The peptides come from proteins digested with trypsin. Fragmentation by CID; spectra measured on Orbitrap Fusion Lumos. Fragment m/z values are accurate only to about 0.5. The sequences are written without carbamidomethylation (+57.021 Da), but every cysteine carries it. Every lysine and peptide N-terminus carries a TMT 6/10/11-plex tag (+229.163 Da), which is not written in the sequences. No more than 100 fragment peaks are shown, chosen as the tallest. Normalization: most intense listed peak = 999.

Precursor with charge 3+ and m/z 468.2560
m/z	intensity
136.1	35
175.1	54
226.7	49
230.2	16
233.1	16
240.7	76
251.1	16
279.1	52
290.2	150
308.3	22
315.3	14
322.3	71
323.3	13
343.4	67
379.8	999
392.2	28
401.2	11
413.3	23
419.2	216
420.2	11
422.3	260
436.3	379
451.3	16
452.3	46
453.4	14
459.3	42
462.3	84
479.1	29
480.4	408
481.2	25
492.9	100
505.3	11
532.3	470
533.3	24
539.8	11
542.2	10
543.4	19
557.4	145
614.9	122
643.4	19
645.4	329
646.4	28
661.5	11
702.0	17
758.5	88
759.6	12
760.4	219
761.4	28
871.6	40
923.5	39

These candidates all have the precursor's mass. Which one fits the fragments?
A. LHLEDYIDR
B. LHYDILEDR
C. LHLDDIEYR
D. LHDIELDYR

Option B.

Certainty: near certain, 99%
Labelled peaks:
* 136.1 = immonium Y
* 175.1 = y1
* 240.7 = b2++
* 290.2 = y2
* 322.3 = b3++
* 343.4 = b1
* 379.8 = b4++
* 419.2 = y3
* 420.2 = y3 iso1
* 436.3 = b5++
* 452.3 = a2
* 480.4 = b2
* 481.2 = b2 iso1
* 492.9 = b6++
* 532.3 = y4
* 533.3 = y4 iso1
* 557.4 = b7++
* 614.9 = b8++
* 643.4 = b3
* 645.4 = y5
* 646.4 = y5 iso1
* 758.5 = b4
* 759.6 = b4 iso1
* 760.4 = y6
* 761.4 = y6 iso1
* 871.6 = b5
* 923.5 = y7